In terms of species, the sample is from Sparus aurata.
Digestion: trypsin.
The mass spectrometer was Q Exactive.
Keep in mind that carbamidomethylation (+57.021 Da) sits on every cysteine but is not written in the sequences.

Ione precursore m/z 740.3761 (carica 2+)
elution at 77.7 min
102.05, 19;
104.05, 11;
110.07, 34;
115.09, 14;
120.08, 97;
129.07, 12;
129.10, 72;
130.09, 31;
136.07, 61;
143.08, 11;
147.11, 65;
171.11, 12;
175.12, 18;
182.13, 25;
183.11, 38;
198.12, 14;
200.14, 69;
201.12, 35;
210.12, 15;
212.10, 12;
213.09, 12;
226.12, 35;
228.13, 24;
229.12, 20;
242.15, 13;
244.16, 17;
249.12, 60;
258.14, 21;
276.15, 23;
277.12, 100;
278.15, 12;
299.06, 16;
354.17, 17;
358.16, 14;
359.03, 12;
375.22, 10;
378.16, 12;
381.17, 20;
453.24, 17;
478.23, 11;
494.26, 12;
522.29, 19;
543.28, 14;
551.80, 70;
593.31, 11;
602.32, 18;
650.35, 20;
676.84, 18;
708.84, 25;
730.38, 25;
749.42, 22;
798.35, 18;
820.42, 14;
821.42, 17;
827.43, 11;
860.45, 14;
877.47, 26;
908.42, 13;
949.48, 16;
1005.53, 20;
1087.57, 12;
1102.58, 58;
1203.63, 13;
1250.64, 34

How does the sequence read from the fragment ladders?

Neutral mass 1478.738 Da (precursor m/z 740.3761, 2+).

Starting from water plus a proton (19.018), the y series reads from the C-terminus:
y1 147.11: +128.09 = K
y2 276.15: +129.04 = E
y3 375.22: +99.07 = V
y4 522.29: +147.07 = F
y5 650.35: +128.06 = Q
y6 749.42: +99.07 = V
y7 877.47: +128.05 = Q
y8 1005.53: +128.06 = Q
y9 1102.58: +97.05 = P
y10 1203.63: +101.05 = T
MH+ exceeds the last y ion by 276.11, corresponding to a gap that may be E + F (this step gives no order)

In the b series, reading runs from the N-terminus and begins at a proton (1.007):
b2 277.12: +276.11 = a gap that may be E + F (this step gives no order)
b3 378.16: +101.04 = T

Partial sequence: <276.11>TPQQVQFVEK.

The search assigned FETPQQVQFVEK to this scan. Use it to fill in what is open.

FE accounts for the 276.11 gap (calc. 276.111).
Its calculated mass is 1478.741 Da, and the precursor gives 1478.738.

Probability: 99%
Interpreted peaks: Imm-E = 102.05 | Imm-F = 120.08 | y1-18 = 129.10 | y1-17 = 130.09 | y1 = 147.11 | int. PQ-28 = 198.12 | int. QV-28 = 200.14 | int. VE-28 = 201.12 | int. PQ = 226.12 | int. QV = 228.13 | int. VE = 229.12 | a2 = 249.12 | y2-18 = 258.14 | y2 = 276.15 | b2 = 277.12 | int. PQQ = 354.17 | y3 = 375.22 | b3 = 378.16 | int. PQQV = 453.24 | y8-18^2+ = 494.26 | y4 = 522.29 | y9-17^2+ = 543.28 | y9^2+ = 551.80 | y10-18^2+ = 593.31 | y10^2+ = 602.32 | y5 = 650.35 | y6 = 749.42 | y7-17 = 860.45 | y7 = 877.47 | y8 = 1005.53 | y9 = 1102.58 | y10 = 1203.63